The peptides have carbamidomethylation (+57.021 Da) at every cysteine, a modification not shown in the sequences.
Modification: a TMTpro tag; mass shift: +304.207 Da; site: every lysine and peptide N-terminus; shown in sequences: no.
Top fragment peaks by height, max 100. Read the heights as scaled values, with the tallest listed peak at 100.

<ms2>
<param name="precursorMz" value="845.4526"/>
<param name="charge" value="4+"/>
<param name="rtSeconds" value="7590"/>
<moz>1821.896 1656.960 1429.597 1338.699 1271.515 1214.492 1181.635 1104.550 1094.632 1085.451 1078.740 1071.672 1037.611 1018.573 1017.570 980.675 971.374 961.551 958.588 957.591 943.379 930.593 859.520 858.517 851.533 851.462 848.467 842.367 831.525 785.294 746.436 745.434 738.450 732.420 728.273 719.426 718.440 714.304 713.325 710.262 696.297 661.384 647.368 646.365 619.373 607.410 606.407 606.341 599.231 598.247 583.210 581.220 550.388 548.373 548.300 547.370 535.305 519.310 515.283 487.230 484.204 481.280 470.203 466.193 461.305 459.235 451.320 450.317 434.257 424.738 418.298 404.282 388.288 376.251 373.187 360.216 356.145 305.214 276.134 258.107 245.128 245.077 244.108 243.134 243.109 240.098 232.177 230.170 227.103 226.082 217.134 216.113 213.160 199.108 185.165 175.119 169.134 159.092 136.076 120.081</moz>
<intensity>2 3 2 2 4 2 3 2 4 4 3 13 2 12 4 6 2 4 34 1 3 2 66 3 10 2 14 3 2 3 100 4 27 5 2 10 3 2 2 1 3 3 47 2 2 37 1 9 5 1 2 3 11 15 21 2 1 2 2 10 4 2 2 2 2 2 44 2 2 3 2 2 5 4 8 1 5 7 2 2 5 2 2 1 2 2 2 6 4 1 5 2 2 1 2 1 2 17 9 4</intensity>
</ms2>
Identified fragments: imm(F) (120.08), imm(W) (159.09), int(VL-CO) (185.17), int(PE-CO) (199.11), int(VL) (213.16), int(GW-CO) (216.11), int(PF-CO) (217.13), int(PE) (227.10), int(EQ-H2O) (240.10), int(QN) (243.11), int(GW) (244.11), int(DE) (245.08), int(PF) (245.13), int(EQ) (258.11), int(FQ) (276.13), tag ion (305.21), int(PEE) (356.15), int(PFQ) (373.19), b1 (376.25), y1 (451.32), int(PEEQ) (484.20), int(PFQN) (487.23), y6^2 (519.31), b3 (548.30), y2 (550.39), int(PEEQD) (599.23), y3 (607.41), a4 (619.37), b4 (647.37), int(PFQNPE) (713.33), a5 (718.44), int(PEEQDE) (728.27), y4 (738.45), b5 (746.44), a6 (831.53), y5 (851.53), b6 (859.52), a7 (930.59), b7 (958.59), y6 (1037.61), b8 (1071.67), y7 (1094.63), y9 (1338.70), y13 (1821.90)
Sequence: AGDVVLVIPFQNPEEQDEGWLMGVK [firm]
Monoisotopic mass: 3377.7827 Da; Precursor mass error: -0.4 ppm; Bond coverage: 16 of 24; Taxon: Mus musculus; Neutral mass: 3377.781 Da
Likely co-fragmented peptide: ETAIELGYLTAEQFDEWVKPK, charge 4, m/z 845.72; its peaks: b2 (535.31), y2 (548.37), b3 (606.34), b4 (719.43), b5 (848.47), b6 (961.55), y3 (980.68), b7 (1018.57), b8 (1181.64), y8 (1656.96)

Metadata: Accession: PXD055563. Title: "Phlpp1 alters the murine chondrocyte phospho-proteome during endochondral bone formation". Sample from Mus musculus. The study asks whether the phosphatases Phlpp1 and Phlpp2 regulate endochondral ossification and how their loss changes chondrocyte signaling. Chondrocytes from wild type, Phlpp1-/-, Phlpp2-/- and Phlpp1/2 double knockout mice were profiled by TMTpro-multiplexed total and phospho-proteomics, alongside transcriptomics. The sample: material: chondrocytes; extract: total protein (unenriched); fraction: 05. Digestion: trypsin. The instrument in this experiment was Orbitrap Fusion Lumos.